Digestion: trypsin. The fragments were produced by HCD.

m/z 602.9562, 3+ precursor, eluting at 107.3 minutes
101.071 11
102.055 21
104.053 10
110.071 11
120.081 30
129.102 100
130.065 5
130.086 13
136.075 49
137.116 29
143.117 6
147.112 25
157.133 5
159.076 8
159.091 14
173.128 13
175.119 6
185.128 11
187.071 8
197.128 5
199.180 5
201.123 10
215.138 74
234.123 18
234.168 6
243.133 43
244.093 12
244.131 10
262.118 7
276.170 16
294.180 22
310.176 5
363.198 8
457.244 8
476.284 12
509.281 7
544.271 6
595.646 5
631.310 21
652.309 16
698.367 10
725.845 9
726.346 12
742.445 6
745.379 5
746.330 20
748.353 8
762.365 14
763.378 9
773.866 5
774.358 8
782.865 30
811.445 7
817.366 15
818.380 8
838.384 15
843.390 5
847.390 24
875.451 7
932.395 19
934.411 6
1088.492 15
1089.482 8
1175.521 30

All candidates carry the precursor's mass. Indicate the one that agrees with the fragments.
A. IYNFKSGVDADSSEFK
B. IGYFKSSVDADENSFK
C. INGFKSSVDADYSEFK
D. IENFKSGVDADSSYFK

Option D, IENFKSGVDADSSYFK.

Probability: 0.99
Identified fragments: 129.102 y1-H2O | 215.138 a2 | 136.075 Y immonium | 243.133 b2 | 1175.521 y11 | 782.865 y14 2+ | 120.081 F immonium | 147.112 y1 | 847.390 y15 2+ | 294.180 y2 | 102.055 E immonium | 631.310 y5 | 746.330 y6 | 932.395 y8 | 234.123 int. NF-CO | 652.309 y12 2+ | 276.170 y2-H2O | 838.384 y15-H2O 2+ | 817.366 y7 | 1088.492 y10 | 130.086 y1-NH3 | 726.346 y13 2+ isotope | 244.093 int. EN | 725.845 y13 2+ | 774.358 y14-NH3 2+ | 159.076 int. DA-CO | 187.071 int. DA | 457.244 y3 | 875.451 b8 | 262.118 int. NF | 544.271 y4 | 773.866 y14-H2O 2+